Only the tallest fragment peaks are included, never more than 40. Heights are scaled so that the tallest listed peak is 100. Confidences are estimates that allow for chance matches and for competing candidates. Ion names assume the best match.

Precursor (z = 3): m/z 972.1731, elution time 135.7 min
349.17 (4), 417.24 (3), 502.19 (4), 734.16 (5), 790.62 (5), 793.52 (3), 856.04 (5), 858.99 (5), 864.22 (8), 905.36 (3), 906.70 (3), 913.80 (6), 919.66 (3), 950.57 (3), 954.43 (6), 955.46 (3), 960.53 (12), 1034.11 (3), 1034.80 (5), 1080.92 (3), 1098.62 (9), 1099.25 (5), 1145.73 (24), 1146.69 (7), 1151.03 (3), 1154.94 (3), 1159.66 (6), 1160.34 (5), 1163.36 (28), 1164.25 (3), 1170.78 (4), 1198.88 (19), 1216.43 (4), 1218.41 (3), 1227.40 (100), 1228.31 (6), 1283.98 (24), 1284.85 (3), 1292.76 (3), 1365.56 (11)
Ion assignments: 349.17 = b3; 502.19 = b5-NH3; 734.16 = y13^2; 790.62 = y14^2; 864.22 = y15^2; 913.80 = y16^2; 919.66 = y8; 1034.11 = y18^2; 1098.62 = y19^2; 1145.73 = y10; 1146.69 = y10 M+1; 1163.36 = y20^2; 1198.88 = y21^2; 1227.40 = y22^2; 1283.98 = y23^2; 1292.76 = b23-H2O^2; 1365.56 = y24^2
Proposed peptide: QGYIGAEELQVFLANK[Label:13C(6)15N(2)]PEIYIC[Carbamidomethyl]GGTK[Label:13C(6)15N(2)]
Match confidence: 0.99
Modifications: a heavy SILAC label on K16, carbamidomethylation on C22 and a heavy SILAC label on K26 | Chemical formula: C119[13C]12H204N28[15N]4O40S | Calculated mass: 2913.4917 Da | Precursor mass error: +2.0 ppm | Cleavages seen: 13 of 25 | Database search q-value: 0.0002 | Source protein: nitric oxide dioxygenase (NWMN_0175, A0A0H3K6G1) | Precursor neutral mass: 2913.497 Da

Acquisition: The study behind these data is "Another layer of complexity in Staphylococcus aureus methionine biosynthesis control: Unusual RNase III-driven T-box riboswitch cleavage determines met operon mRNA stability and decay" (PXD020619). Organism: Staphylococcus aureus subsp. aureus str. Newman. The digestion used trypsin. Fragmentation was carried out by CID. MS2 resolution: low (0.5 m/z tolerance).